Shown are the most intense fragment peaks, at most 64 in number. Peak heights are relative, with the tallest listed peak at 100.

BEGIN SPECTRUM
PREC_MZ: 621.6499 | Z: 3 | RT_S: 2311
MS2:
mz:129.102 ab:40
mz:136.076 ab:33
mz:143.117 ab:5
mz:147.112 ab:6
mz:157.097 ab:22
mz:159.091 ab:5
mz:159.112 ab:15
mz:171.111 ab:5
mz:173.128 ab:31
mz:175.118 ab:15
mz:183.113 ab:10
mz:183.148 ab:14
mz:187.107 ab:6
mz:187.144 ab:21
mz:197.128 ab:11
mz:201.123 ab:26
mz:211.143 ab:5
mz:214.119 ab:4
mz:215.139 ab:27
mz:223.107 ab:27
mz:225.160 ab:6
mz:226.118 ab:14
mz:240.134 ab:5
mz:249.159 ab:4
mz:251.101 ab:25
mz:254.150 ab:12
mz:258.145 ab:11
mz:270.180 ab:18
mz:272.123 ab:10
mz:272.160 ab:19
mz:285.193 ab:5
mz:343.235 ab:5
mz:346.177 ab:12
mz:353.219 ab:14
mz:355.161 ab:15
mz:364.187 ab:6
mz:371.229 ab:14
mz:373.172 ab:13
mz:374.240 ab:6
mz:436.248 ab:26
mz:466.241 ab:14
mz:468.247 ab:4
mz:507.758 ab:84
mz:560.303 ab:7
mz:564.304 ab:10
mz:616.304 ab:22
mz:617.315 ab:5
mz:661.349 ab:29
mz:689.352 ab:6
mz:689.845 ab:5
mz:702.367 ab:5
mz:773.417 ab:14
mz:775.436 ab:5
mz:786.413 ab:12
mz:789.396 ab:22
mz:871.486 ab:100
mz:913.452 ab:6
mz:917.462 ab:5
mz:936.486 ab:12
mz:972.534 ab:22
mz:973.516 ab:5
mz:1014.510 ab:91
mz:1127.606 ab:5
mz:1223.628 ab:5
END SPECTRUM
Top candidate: GDVTLSYLPQSHVYQR, probability 99%
Mods: none | Calculated mass: 1861.9323 Da | Precursor error: -2.4 ppm | Matched intensity: 33% | Protein: AMP-binding enzyme domain-containing protein (TGGT1_247760, S7WH93) | Residues: 399-414 | Precursor neutral mass: 1861.928 Da
Peak assignments:
| m/z | ion |
|---|---|
| 136.076 | imm Y |
| 175.118 | y1 |
| 272.123 | b3 |
| 346.177 | internal LSY-18 |
| 355.161 | b4-18 |
| 364.187 | internal LSY |
| 373.172 | b4 |
| 466.241 | y3 |
| 468.247 | b5-18 |
| 507.758 | y8^2 |
| 564.304 | y9^2 |
| 689.352 | y11^2 |
| 702.367 | y5 |
| 789.396 | y6 |
| 917.462 | y7 |
| 1014.510 | y8 |
| 1127.606 | y9 |

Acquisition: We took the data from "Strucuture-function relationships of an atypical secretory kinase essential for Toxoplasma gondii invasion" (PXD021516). Sample source (organism): Toxoplasma gondii GT1. Enzyme used for proteolysis: trypsin. Measured on Q Exactive Plus.